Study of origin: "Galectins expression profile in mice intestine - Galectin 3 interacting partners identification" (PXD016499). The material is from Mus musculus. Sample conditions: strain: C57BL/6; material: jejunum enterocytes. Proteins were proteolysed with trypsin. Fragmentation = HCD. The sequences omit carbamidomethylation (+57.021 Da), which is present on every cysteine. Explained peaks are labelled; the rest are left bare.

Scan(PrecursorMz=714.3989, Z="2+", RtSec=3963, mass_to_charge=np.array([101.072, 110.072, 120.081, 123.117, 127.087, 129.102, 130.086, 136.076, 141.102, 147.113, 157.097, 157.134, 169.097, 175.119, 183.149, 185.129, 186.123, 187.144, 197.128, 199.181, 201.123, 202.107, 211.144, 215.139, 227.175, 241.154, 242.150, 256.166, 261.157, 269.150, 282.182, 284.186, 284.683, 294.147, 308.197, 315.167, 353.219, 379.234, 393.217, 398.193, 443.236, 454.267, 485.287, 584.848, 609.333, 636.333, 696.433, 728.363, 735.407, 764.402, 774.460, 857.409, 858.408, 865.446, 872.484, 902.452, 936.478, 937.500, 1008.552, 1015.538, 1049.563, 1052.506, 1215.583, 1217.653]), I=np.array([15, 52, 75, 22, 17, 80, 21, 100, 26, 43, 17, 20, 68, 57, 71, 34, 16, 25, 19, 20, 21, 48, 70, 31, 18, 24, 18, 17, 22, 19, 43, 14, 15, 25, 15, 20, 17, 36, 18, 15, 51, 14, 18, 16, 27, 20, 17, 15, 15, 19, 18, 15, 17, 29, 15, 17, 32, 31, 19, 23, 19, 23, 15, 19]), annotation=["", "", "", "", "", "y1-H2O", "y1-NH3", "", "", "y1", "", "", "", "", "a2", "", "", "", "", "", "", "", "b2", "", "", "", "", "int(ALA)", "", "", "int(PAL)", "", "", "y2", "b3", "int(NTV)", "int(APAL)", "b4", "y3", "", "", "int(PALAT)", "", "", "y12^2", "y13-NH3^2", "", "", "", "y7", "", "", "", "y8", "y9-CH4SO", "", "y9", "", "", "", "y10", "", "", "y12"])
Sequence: [Delta:H(2)C(2)]-LAPALATGNTVVM[Oxidation]K
Posterior probability: 90%
Also possible: none found
Calculated mass: 1426.7854 Da
Mass error: -1.5 ppm
Backbone bonds with an ion: 9 of 13
Source protein: Aldehyde dehydrogenase X, mitochondrial (Aldh1b1, Q9CZS1)
Protein's organism: Mus musculus
Residues the ladder does not order: L1-A2, G8-V11